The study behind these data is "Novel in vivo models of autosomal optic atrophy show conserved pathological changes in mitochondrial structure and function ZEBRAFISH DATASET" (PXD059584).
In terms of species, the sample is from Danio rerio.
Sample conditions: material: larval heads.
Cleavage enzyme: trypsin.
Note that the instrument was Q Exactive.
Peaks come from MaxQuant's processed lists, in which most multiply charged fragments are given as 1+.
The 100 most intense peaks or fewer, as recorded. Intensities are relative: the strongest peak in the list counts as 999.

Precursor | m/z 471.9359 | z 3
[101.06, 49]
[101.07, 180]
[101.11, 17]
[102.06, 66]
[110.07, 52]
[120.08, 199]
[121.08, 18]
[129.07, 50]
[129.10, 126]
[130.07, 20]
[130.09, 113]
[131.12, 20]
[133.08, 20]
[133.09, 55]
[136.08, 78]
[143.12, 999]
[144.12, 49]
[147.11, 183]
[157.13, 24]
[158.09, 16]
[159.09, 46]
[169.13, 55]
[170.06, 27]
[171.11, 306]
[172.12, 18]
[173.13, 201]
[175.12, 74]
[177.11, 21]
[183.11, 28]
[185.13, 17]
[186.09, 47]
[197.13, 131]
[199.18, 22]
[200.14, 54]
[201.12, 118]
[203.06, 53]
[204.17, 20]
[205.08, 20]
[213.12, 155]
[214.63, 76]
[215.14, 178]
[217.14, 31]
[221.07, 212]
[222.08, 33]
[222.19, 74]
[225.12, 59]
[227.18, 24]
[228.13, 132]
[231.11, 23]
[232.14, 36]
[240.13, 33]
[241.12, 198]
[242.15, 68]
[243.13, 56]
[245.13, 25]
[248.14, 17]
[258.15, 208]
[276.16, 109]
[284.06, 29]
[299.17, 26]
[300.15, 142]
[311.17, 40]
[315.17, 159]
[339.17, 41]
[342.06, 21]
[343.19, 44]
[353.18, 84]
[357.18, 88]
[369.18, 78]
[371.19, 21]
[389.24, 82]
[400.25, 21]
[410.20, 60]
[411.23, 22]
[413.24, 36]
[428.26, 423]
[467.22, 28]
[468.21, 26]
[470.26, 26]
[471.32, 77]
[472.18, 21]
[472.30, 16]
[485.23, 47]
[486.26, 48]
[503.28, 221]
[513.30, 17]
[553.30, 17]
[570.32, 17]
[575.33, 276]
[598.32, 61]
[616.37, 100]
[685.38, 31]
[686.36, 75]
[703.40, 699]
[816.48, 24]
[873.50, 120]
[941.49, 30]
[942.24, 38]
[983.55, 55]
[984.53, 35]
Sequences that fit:
* GIEIQGISLNLEK [firm]
Modified residues: none; Chemical formula: C62H108N16O21; Calculated monoisotopic mass: 1412.7875 Da; Error: -1.1 ppm; Bonds covered: 11 of 12; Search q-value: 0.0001; Taxon: Danio rerio; Neutral mass: 1412.786 Da
Peak identities: 147.11 y1, 276.16 y2, 389.24 y3, 503.28 y4, 616.37 y5, 703.40 y6, 816.48 y7, 873.50 y8, 171.11 b2, 300.15 b3, 413.24 b4, 598.32 b6, 129.10 y1-H2O, 130.09 y1-NH3, 258.15 y2-H2O, 486.26 y4-NH3, 685.38 y6-H2O, 983.55 y9-H2O, 984.53 y9-NH3, 143.12 a2, 570.32 a6, 158.09 internal QG-CO, 173.13 internal IS-CO, 183.11 internal IS-H2O, 186.09 internal QG, 200.14 internal LN-CO, 201.12 internal IS, 215.14 internal IE-CO, 225.12 internal IE-H2O, 228.13 internal LN, 242.15 internal IQ, 243.13 internal IE, 299.17 internal IQG, 315.17 internal SLN, 339.17 internal NLE-H2O, 353.18 internal EIQ-H2O, 357.18 internal NLE, 371.19 internal EIQ, 470.26 internal LNLE, 101.07 imm(Q), 101.11 imm(K), 102.06 imm(E), 144.12 a2 13C, 172.12 b2 13C